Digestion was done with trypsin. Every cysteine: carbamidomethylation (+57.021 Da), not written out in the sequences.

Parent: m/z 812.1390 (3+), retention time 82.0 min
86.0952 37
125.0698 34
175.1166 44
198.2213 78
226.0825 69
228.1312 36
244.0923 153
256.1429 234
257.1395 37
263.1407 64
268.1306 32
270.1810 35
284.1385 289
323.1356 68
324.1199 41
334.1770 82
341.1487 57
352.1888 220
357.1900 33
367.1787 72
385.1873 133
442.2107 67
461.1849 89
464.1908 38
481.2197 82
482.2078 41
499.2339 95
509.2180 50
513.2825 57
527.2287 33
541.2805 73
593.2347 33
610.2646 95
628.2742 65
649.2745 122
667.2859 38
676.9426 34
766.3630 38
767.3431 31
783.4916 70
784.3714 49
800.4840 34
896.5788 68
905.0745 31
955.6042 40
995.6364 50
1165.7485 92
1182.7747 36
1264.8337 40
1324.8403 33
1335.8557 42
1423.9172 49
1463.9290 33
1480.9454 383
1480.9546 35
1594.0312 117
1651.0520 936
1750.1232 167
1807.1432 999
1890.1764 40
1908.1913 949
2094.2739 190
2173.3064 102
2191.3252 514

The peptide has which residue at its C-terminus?
Arginine, R.

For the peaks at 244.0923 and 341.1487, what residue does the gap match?
Spacing 97.0564 -> proline (P), residue mass 97.0528.

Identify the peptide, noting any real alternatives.
ENPWTGVGIGAAVGLVLGVLLSRR (confident)

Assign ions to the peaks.
imm(L/I) at 86.0952 | b(2)-H2O at 226.0825 | b(2) at 244.0923 | internal PW-CO at 256.1429 | internal VGI at 270.1810 | internal PW at 284.1385 | b(3)-H2O at 323.1356 | b(3)-NH3 at 324.1199 | b(3) at 341.1487 | internal PWT-H2O at 367.1787 | internal PWT at 385.1873 | internal PWTG at 442.2107 | a(4) at 499.2339 | b(4)-H2O at 509.2180 | b(4) at 527.2287 | internal PWTGV at 541.2805 | b(5)-H2O at 610.2646 | b(5) at 628.2742 | b(6)-H2O at 667.2859 | y(13) 2+ at 676.9426 | b(7)-H2O at 766.3630 | b(7)-NH3 at 767.3431 | y(7)-NH3 at 783.4916 | b(7) at 784.3714 | y(8)-NH3 at 896.5788 | y(9)-NH3 at 995.6364 | y(11)-NH3 at 1165.7485 | y(11) at 1182.7747 | y(13)-NH3 at 1335.8557 | y(14) at 1423.9172 | y(15)-NH3 at 1463.9290 | y(15) at 1480.9454 | y(16) at 1594.0312 | y(17) at 1651.0520 | y(18) at 1750.1232 | y(19) at 1807.1432 | y(20)-H2O at 1890.1764 | y(20) at 1908.1913 | y(21) at 2094.2739 | y(22)-H2O at 2173.3064 | y(22) at 2191.3252

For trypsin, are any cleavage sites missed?
After R23; 1 in total.